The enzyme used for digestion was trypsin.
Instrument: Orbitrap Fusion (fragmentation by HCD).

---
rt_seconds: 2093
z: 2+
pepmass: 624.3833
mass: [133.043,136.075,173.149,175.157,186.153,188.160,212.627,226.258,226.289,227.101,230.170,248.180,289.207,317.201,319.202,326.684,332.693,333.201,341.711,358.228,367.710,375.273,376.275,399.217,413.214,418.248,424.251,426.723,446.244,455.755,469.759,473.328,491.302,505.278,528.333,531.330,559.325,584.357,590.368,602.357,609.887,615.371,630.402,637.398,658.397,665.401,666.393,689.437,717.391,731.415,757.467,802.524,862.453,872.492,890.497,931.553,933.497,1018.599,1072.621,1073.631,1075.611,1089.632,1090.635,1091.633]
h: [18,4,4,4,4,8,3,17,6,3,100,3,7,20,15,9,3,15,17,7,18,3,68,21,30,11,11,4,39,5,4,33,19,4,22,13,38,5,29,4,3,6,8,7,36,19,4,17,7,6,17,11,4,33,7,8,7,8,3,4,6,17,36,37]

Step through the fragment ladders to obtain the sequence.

The precursor sits at m/z 624.3833 with charge 2+, so the neutral mass is 1246.752 Da.

y series | from C-terminus | start H2O + H+ (19.018):
y1 376.275: +357.257 = K(+229.16)
y2 491.302: +115.027 = D
y3 590.368: +99.066 = V
y4 689.437: +99.069 = V
y5 802.524: +113.087 = L/I
From the last y ion up to MH+: 445.24 = a gap, perhaps D + T, or E + S, after taking off the terminal +229.16

b ions: N-terminus first, starting mass one proton (1.007):
b1 317.201: +316.194 = S with the terminal +229.16
b2 446.244: +129.043 = E
b3 559.325: +113.081 = L/I
b4 658.397: +99.072 = V
b5 757.467: +99.070 = V
b6 872.492: +115.025 = D
Gap from the last b ion to MH+ - H2O: 357.26 = K(+229.16)

The matching sequence is [TMT6plex]-SELVVDK[TMT6plex], which has a calculated mass of 1246.754 Da. These steps cannot tell L from I.

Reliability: 0.99
Marked peaks: 230.170 (tag ion), 289.207 (a1), 317.201 (b1), 376.275 (y1), 418.248 (a2), 446.244 (b2), 491.302 (y2), 531.330 (a3), 559.325 (b3), 590.368 (y3), 615.371 (precursor-H2O(2+)), 630.402 (a4), 658.397 (b4), 689.437 (y4), 757.467 (b5), 802.524 (y5), 872.492 (b6)